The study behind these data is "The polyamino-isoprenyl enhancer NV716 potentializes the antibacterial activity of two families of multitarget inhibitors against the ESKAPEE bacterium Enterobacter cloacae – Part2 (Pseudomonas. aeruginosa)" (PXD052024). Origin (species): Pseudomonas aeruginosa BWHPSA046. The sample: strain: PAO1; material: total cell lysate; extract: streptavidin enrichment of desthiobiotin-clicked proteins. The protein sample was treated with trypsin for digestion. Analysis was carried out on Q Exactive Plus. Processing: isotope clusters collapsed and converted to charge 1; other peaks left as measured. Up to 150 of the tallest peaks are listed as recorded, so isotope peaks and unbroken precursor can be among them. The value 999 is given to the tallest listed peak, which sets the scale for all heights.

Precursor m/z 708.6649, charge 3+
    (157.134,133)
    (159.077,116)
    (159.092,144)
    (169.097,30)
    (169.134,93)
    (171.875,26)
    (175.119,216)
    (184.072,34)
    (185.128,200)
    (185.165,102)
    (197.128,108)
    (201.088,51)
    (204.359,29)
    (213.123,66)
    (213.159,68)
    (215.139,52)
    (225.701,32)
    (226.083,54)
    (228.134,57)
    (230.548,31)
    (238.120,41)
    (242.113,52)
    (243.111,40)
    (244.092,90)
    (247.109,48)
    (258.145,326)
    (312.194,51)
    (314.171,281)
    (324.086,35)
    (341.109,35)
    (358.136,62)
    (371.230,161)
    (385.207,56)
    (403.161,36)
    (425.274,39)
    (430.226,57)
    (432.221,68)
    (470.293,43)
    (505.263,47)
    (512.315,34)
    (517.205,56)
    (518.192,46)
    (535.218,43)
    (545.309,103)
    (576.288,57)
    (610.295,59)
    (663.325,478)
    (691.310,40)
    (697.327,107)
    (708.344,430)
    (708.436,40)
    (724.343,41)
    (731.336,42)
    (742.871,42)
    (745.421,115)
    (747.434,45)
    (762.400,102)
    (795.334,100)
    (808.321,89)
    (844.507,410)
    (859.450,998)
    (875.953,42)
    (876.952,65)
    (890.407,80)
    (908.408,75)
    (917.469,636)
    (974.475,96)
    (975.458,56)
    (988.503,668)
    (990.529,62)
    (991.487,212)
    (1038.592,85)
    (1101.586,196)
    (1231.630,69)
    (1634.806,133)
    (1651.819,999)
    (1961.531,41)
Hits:
1. QYQDPYLNQDPVSAGC(+57.02)LR | very high, 99%
Calculated monoisotopic mass: 2122.9742 Da | Precursor mass error: -0.6 ppm | Explained intensity: 29% | Backbone bonds with an ion: 10 of 17 | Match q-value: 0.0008 | Neutral mass: 2122.973 Da
Fragment assignments:
175.12  y1
258.15  internal VSA
358.14  internal NQD
403.16  b3-NH3
430.23  y8++
505.26  y4
517.21  b4-H2O
518.19  b4-NH3
535.22  b4
576.29  y5
663.33  y6
731.34  internal PYLNQD
762.40  y7
795.33  b6
859.45  y8
890.41  b7-H2O
908.41  b7
974.48  y9